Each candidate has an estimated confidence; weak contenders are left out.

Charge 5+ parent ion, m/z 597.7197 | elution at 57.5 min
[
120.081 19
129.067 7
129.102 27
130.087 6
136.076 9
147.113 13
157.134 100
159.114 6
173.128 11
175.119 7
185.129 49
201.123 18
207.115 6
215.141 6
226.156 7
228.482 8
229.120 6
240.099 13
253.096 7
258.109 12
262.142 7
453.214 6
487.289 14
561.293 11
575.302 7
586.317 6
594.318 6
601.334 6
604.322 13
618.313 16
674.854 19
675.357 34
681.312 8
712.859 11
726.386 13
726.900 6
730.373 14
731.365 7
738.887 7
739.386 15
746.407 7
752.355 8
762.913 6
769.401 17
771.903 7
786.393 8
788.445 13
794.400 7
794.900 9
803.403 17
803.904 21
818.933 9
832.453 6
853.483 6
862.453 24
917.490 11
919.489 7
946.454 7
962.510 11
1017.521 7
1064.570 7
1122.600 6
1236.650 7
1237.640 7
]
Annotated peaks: 157.134 (a2), 185.129 (b2), 129.102 (y1-H2O), 862.453 (y15^2+), 674.854 (b13^2+), 769.401 (y13^2+), 487.289 (y4), 147.113 (y1), 962.510 (b9), 712.859 (y12^2+), 818.933 (y14^2+), 575.302 (y15^3+), 262.142 (y2), 594.318 (prec-NH3^5+), 130.087 (y1-NH3), 601.334 (y5)
Match: LADISLHDPVSISVLDKSHDQLNPKDK
Certainty: 90%
Mods: none
Chemical formula: C130H214N36O44
Theoretical neutral mass: 2983.5615 Da
Error: +0.2 ppm
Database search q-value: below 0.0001
From protein: ATP-dependent DNA helicase DDX31 (DDX31, Q9H8H2)
Residues: 432-458
Taxon: Homo sapiens
Neutral mass: 2983.562 Da
Stretches of unproven order: L1-A2, D3-P9, V10-I12, D16-L22, P24-K25
Another precursor seems to contribute: ALEQLNGFELAGRPM[+15.9949]K, charge 3, m/z 597.31; its peaks: 604.322 (y5), 675.357 (y6), 788.445 (y7), 917.490 (y8)

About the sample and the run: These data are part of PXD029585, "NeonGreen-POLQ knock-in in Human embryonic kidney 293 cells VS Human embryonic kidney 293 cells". Source species: Homo sapiens. The sample: strain: HEK-293T; material: nuclear extract; extract: mNeonGreen-Trap immunoprecipitation. Digestion was done with trypsin. The instrument was Orbitrap Exploris 480, and the fragmentation method was HCD.